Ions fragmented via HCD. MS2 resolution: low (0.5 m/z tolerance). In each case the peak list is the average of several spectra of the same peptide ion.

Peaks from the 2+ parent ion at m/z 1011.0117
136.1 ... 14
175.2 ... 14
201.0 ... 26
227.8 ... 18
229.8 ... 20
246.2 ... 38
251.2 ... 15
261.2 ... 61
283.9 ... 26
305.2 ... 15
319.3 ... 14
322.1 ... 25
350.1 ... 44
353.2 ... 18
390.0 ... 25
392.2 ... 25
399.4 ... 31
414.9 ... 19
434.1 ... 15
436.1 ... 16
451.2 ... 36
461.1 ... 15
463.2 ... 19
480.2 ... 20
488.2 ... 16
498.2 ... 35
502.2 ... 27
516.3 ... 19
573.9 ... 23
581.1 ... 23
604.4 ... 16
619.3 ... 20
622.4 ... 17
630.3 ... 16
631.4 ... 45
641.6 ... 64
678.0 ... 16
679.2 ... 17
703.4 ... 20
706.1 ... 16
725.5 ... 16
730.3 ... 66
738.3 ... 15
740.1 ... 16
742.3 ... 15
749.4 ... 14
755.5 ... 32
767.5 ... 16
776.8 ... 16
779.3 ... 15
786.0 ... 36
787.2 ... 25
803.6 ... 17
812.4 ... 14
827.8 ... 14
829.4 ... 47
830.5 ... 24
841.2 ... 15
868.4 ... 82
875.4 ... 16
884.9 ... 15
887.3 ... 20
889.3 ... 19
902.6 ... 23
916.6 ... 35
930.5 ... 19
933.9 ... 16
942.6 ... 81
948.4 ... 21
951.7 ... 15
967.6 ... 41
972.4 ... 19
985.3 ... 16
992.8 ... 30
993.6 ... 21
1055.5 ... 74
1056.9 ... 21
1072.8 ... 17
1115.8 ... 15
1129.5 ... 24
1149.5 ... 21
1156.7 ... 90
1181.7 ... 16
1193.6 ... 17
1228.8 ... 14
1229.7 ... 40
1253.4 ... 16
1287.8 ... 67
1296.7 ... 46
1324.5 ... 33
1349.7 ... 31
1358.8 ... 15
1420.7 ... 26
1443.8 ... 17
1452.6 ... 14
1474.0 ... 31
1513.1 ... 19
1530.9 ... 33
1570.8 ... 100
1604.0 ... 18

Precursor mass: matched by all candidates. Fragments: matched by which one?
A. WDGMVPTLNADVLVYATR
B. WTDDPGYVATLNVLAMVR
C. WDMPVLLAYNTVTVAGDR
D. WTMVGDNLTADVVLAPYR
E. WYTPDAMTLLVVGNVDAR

E
Ion types: b and y; matched: 2 for A, 3 for B, 3 for C, 3 for D and 16 for E.

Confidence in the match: 99%
Matched peaks: imm Y 136.1, y1 175.2, y2 246.2, a2 322.1, b2 350.1, b3 451.2, y6 631.4, y7 730.3, y15++ 786.0, y8-NH3 812.4, y8 829.4, y8 13C 830.5, y9 942.6, b8-H2O 948.4, y10 1055.5, y11 1156.7, y12 1287.8, y13 1358.8, y14 1474.0, y15 1570.8